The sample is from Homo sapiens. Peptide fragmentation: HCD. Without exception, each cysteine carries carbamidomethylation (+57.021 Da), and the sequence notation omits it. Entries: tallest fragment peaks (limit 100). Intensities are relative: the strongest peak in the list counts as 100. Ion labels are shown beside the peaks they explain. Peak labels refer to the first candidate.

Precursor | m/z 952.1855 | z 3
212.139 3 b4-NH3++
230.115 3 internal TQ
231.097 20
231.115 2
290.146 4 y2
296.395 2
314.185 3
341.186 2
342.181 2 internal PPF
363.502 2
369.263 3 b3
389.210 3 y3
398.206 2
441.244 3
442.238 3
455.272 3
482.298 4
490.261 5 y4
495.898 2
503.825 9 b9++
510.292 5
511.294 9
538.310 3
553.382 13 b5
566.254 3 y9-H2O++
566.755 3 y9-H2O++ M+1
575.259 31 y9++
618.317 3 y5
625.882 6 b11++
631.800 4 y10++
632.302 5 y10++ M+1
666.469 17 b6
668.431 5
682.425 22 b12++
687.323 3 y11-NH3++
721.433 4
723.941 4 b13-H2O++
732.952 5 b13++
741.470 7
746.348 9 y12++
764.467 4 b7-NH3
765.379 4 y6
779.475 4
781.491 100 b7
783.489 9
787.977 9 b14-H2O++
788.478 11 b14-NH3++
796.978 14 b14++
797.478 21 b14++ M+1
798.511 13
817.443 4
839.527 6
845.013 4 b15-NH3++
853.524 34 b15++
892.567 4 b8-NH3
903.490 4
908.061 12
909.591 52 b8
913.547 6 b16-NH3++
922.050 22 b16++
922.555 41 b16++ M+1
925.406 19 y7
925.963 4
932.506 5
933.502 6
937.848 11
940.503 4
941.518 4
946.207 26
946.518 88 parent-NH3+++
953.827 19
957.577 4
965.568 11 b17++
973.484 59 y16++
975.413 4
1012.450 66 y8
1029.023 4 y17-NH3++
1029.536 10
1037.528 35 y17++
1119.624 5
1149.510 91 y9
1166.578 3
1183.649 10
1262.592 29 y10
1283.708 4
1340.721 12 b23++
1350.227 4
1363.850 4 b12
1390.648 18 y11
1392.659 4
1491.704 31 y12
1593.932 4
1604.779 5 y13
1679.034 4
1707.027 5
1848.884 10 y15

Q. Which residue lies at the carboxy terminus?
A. Arginine (R)

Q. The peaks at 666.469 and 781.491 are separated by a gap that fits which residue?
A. Measured gap 115.022 versus residue mass 115.027: a match to aspartate (D).

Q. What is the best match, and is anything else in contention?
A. RVLALLDKPPFLTQLHSCFQTVDR
Match probability: 0.99

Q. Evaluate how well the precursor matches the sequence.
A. Using the theoretical m/z of 952.1847, one obtains an error of +0.8 ppm.